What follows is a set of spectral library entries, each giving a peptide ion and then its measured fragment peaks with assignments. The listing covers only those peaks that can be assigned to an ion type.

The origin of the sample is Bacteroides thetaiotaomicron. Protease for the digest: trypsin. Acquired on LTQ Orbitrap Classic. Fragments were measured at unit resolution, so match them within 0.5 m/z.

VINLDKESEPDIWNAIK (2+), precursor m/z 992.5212
[440.3, 5.8] "b4"
[445.3, 5.1] "y4"
[555.3, 9.9] "b5"
[631.5, 16.3] "y5"
[683.4, 4.4] "b6"
[715.6, 11.8] "y12++"
[744.5, 36.7] "y6"
[745.6, 5.6] "y6 isotope"
[773.1, 4.6] "y13++"
[794.5, 11.5] "b7-H2O"
[812.6, 23.3] "b7"
[813.6, 5.4] "b7 isotope"
[829.5, 10.1] "y14++"
[859.6, 3.1] "y7"
[863.1, 31.6] "b15++"
[881.6, 3.7] "b8-H2O"
[886.7, 24.4] "y15++"
[899.5, 29.7] "b8"
[919.5, 4.4] "b16++"
[939.6, 4.9] "y8-NH3"
[943.2, 7.7] "y16++"
[956.5, 100.0] "y8"
[957.7, 19.1] "y8 isotope"
[983.8, 17.9] "precursor-H2O++"
[1010.6, 11.8] "b9-H2O"
[1028.5, 47.6] "b9"
[1029.7, 10.4] "b9 isotope"
[1067.5, 9.8] "y9-H2O"
[1085.5, 38.7] "y9"
[1086.6, 4.2] "y9 isotope"
[1172.6, 49.4] "y10"
[1173.7, 11.4] "y10 isotope"
[1222.5, 4.0] "b11-H2O"
[1240.6, 30.5] "b11"
[1241.7, 5.6] "b11 isotope"
[1283.7, 11.0] "y11-H2O"
[1301.6, 33.0] "y11"
[1302.7, 8.1] "y11 isotope"
[1335.7, 5.3] "b12-H2O"
[1353.7, 18.1] "b12"
[1354.8, 3.1] "b12 isotope"
[1429.7, 26.0] "y12"
[1430.8, 8.2] "y12 isotope"
[1544.7, 14.6] "y13"
[1545.7, 4.3] "y13 isotope"
[1653.8, 4.1] "b14"
Probability correct: 0.99